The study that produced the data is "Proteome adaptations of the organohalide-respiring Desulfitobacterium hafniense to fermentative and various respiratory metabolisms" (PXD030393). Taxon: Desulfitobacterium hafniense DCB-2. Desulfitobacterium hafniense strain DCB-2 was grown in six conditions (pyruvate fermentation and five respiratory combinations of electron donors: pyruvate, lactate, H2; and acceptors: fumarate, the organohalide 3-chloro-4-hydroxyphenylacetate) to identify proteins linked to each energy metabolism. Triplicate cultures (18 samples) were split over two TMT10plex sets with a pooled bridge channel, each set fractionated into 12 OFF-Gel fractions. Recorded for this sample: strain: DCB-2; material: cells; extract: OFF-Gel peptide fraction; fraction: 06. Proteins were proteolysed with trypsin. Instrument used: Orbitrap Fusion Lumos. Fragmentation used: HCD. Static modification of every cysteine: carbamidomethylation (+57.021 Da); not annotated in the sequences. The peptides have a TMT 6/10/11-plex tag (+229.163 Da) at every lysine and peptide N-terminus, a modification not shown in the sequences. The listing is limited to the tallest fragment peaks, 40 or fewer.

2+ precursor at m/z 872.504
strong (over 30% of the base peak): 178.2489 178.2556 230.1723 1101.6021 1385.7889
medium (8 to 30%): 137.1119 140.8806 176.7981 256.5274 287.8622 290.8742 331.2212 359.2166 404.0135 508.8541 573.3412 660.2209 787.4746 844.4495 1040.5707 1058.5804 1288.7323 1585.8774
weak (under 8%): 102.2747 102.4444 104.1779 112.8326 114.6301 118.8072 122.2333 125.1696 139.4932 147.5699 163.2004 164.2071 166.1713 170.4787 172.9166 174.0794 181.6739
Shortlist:
#1 EPGLW(+31.99)LTIPLSTR	90%
Modifications: dioxidation on W5 | Calculated mass: 1742.9770 Da | Cleavages seen: 6 of 12 | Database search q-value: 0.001 | Source protein: Band 7 protein (Dhaf_0786, B8FWW4) | Residues: 74-86 | Species: Desulfitobacterium hafniense | Order not shown by the fragments: G3-W5, P9-R13
Peak assignments: 230.1723: whole tag | 331.2212: a1 | 359.2166: b1 | 573.3412: y5 | 787.4746: y7 | 844.4495: b5 | 1040.5707: b7-H2O | 1058.5804: b7 | 1101.6021: y9-NH3 | 1288.7323: y11 | 1385.7889: y12